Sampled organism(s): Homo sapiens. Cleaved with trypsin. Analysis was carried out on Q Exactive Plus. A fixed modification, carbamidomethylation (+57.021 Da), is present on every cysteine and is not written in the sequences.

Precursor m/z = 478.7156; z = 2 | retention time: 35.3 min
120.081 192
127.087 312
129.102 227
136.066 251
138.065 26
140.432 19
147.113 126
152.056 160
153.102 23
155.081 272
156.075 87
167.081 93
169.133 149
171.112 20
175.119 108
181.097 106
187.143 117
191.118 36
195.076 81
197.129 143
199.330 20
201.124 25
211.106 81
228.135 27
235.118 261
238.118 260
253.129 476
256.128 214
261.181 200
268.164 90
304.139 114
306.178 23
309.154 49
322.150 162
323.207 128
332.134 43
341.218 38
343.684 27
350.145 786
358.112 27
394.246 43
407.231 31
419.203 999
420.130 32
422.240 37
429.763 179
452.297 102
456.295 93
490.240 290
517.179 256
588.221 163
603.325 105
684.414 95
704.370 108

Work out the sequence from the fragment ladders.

Precursor m/z 478.7156, charge 2+, neutral mass 955.417 Da.

y fragments, read from the C-terminus, starting with one water and one proton (19.018):
y1 156.075: +137.057 = H
y2 253.129: +97.054 = P
y3 420.130: +167.001 = S(+79.97)
y4 517.179: +97.049 = P
y5 588.221: +71.042 = A
Last y -> MH+ (whole peptide): 368.20 = an unresolved gap

With a proton (1.007) as the starting point, the b ladder from the N-terminus reads:
b2 155.081: +154.074 = tentatively G + P, order unknown
b3 256.128: +101.047 = T

Given the precursor mass, the b ion at 256.128 and the y ion at 588.221 break bonds that are 113.08 apart: L/I

Partial sequence: [154.074]TLAPS(+79.97)PH. L is written for L/I.

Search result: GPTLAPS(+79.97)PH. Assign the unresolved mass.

GP weighs 154.074, for the gap of 154.074.
The whole peptide comes to 955.416 Da, against 955.417 measured.

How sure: 99%
Fragment ions: 127.09 (a2+), 138.07 (y1-H2O+), 155.08 (b2+), 156.08 (y1+), 228.14 (a3+), 235.12 (y2-H2O+), 238.12 (b3-H2O+), 253.13 (y2+), 256.13 (b3+), 322.15 (y3-H3PO4+), 419.20 (y4-H3PO4+), 420.13 (y3+), 422.24 (b5-H2O+), 490.24 (y5-H3PO4+), 517.18 (y4+), 588.22 (y5+), 603.33 (y6-H3PO4+), 704.37 (y7-H3PO4+)